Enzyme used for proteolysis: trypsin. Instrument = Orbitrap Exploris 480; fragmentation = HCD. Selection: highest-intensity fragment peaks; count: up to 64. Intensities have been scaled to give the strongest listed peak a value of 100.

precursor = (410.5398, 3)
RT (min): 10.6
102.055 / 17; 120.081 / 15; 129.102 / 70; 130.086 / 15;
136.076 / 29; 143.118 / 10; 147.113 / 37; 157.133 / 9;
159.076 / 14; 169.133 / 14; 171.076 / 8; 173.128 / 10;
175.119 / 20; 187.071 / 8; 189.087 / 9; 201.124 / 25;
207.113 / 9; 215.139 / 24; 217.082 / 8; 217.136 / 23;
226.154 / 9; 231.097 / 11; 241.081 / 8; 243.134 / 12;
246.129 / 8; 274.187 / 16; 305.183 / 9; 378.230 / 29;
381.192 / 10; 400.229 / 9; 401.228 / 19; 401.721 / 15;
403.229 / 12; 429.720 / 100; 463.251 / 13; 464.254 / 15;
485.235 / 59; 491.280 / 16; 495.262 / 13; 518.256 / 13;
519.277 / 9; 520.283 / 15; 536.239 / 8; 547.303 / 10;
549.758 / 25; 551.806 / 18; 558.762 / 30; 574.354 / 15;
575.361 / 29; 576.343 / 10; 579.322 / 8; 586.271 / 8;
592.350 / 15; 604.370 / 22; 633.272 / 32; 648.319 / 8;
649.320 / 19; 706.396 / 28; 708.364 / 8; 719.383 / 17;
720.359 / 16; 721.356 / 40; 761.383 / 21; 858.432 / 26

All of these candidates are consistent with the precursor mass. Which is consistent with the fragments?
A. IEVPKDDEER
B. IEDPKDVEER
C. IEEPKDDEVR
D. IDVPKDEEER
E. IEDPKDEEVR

C - IEEPKDDEVR. Tally of matched b and y ions: 3 for A, 3 for B, 10 for C, 2 for D and 5 for E.

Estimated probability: 99%
Fragment assignments: 175.119 is y1, 274.187 is y2, 403.229 is y3, 518.256 is y4, 761.383 is y6, 381.192 is y6^2, 858.432 is y7, 429.720 is y7^2, 558.762 is y9^2, 243.134 is b2, 485.235 is y8-H2O^2, 549.758 is y9-H2O^2, 215.139 is a2, 102.055 is imm E